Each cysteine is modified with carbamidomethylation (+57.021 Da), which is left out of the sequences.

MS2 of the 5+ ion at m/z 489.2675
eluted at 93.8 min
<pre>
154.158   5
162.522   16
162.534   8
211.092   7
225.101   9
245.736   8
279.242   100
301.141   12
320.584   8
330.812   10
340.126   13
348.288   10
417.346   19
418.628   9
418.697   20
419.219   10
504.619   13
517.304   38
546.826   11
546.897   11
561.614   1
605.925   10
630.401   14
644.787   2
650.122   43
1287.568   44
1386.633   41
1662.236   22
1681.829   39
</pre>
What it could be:
1) SHDPEEAIRHDVIVTIINAGKK, 0.90
Modified residues: none | Monoisotopic mass: 2441.3027 Da | Backbone bonds with an ion: 6 of 21 | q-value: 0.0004 | Precursor neutral mass: 2441.301 Da
Matched peaks:
225.10	b2
340.13	b3
517.30	y5
630.40	y6
1287.57	b11
1386.63	b12
1681.83	b15-H2O

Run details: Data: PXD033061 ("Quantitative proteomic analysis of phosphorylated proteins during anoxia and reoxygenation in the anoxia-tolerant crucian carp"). Sample: Carassius carassius. Sample details: material: brain; extract: phosphopeptides (TiO2 enrichment). Proteins were proteolysed with trypsin. Instrument for these spectra: Q Exactive.